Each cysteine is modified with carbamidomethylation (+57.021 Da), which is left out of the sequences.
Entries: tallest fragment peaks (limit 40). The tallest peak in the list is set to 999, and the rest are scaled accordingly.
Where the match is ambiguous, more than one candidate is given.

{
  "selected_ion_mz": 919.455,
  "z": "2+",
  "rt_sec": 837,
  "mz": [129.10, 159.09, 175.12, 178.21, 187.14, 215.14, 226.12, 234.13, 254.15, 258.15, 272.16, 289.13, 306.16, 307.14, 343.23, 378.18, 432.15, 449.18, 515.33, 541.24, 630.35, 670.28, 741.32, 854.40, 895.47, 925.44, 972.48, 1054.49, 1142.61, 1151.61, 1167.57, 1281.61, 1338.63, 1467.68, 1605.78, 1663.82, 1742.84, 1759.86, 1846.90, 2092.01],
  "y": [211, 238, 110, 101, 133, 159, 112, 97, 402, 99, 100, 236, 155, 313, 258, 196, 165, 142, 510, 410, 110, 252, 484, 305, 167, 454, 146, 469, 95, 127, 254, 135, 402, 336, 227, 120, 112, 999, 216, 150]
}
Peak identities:
129.10 → y1-H2O
187.14 → a2
215.14 → b2
254.15 → b3-H2O
258.15 → internal TGV
272.16 → b3
289.13 → y2-H2O
307.14 → y2
378.18 → y3
541.24 → y4
670.28 → y5
741.32 → y6
854.40 → y7
925.44 → y8
1054.49 → y9
1167.57 → y10
1281.61 → y11
1338.63 → y12
1467.68 → y13
Putative IDs:
#1 LTGVEGNLEALAEYACK (99%)
Modifications: only the fixed ones | Formula: C79H128N20O28S | Theoretical neutral mass: 1836.8928 Da | Matched intensity: 55% | Cleavages seen: 14 of 16

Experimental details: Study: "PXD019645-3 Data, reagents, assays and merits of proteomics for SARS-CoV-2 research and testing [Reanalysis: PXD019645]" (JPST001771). Experimental condition: material: cells. Peptides were generated by digestion with trypsin. These spectra were measured on Orbitrap Fusion Lumos.